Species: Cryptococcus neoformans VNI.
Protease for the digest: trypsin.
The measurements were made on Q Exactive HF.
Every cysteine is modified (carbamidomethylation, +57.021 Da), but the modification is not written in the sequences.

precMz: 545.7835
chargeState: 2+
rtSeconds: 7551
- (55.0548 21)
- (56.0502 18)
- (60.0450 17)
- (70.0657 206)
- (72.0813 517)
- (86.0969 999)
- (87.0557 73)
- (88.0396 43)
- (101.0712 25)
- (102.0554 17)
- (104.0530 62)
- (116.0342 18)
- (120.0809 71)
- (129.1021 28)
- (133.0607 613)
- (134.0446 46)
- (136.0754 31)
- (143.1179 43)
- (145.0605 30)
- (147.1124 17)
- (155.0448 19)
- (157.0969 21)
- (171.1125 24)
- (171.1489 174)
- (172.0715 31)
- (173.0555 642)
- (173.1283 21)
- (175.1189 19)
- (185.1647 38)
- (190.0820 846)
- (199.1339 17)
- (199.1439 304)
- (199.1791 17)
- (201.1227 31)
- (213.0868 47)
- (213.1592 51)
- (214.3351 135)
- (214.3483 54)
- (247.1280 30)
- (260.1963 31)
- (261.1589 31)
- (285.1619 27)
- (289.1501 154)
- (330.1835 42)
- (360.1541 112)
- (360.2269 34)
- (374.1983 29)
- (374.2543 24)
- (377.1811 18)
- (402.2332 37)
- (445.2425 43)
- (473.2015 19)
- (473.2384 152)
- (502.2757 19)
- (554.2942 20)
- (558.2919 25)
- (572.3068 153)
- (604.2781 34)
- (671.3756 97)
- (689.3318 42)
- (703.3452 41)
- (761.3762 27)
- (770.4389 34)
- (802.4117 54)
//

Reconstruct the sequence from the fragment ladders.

Neutral mass 1089.552 Da (precursor m/z 545.7835, 2+).

y ladder (C-terminus first), start = water + proton (19.018):
y1 133.0607: +114.0429 = N
y2 190.0820: +57.0213 = G
y3 289.1501: +99.0681 = V
y4 402.2332: +113.0831 = L/I
y? 761.3762: +359.1430 = a gap, not read here
From the last y ion up to MH+: 329.18 = a gap, not read here

b series, reading in from the N-terminus, initial value a proton (1.007):
b2 199.1439: +198.1366 = perhaps V + V
b3 330.1835: +131.0396 = M
b? 689.3318: +359.1483 = a gap, not read here
b? 802.4117: +113.0799 = L/I
Interval from the last b ion to the full peptide (MH+ less H2O): 270.14 = perhaps N + R (order unknown)

These steps get as far as <gap 198.1366>M<gap 359.1483>LVGN, leaving the gaps open. L stands for leucine or isoleucine, which have the same mass.

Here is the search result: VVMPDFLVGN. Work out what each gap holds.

198.1366 = VV (calculated 198.137)
359.1483 = PDF (calculated 359.148)
The whole peptide comes to 1089.553 Da, against 1089.552 measured.

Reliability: near certain, 99%
Peak identities:
L/I immonium	86.0969
y2+	190.0820
y2-NH3+	173.0555
y1+	133.0607
V immonium	72.0813
b2+	199.1439
P immonium	70.0657
a2+	171.1489
y3+	289.1501
PDFLV internal	572.3068
PDFL internal	473.2384
PDF internal	360.1541
N immonium	87.0557
F immonium	120.0809
M immonium	104.0530
b7+	802.4117
LV internal	213.1592
PD internal	213.0868
D immonium	88.0396
b6+	689.3318
b3+	330.1835
LV-CO internal	185.1647
y4+	402.2332
FLV internal	360.2269
FL internal	261.1589
y2-H2O+	172.0715
VG-CO internal	129.1021
y7+	761.3762
VG internal	157.0969
y1-NH3+	116.0342